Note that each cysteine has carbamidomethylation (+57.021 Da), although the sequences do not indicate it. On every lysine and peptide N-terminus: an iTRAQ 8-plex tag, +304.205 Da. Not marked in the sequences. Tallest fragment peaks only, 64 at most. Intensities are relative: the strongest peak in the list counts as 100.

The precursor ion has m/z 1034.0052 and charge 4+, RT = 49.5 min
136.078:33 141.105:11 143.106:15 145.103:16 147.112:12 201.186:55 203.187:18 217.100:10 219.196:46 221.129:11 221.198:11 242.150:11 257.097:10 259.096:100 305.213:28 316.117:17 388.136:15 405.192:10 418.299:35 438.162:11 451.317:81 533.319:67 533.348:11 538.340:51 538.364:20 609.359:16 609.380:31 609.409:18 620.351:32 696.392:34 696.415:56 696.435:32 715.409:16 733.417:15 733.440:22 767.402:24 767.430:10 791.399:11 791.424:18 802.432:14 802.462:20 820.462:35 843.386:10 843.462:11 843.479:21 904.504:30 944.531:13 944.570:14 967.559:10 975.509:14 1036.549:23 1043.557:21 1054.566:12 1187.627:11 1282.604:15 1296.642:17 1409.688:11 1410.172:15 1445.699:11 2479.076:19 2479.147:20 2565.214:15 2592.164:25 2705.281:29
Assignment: LDSLSFSYNNFEQDDERNLILQGDATFSASK, probability 99%
PTMs: only the fixed ones; Formula: C167[13C]14H278N46[15N]2O62; Backbone bonds with an ion: 19 of 30; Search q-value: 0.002; Residues the ladder does not order: Y8-N10, F11-N18, G23-A25
Interpreted peaks:
- 136.078: Y immonium
- 242.150: int. LQ
- 305.213: tag ion
- 418.299: b1
- 451.317: y1
- 533.319: b2
- 538.340: y2
- 609.380: y3
- 620.351: b3
- 696.415: y4
- 733.440: b4
- 802.462: b5-H2O
- 820.462: b5
- 843.479: y5
- 944.531: y6
- 967.559: b6
- 1036.549: b7-H2O
- 1054.566: b7
- 1187.627: y9
- 1409.688: b21++
- 1445.699: b10
- 2479.147: b18
- 2592.164: b19
- 2705.281: b20

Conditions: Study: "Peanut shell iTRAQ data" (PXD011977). The sample originates from Arachis hypogaea. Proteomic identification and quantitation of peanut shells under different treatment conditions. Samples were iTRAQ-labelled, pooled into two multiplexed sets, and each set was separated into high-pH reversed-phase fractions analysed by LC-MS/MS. Conditions of this sample: run type: fraction series; material: shell; extract: high-pH reversed-phase peptide fraction; itraq channels: mixed treatment conditions. Enzymatic digestion was performed using trypsin. Acquisition instrument: TripleTOF 5600.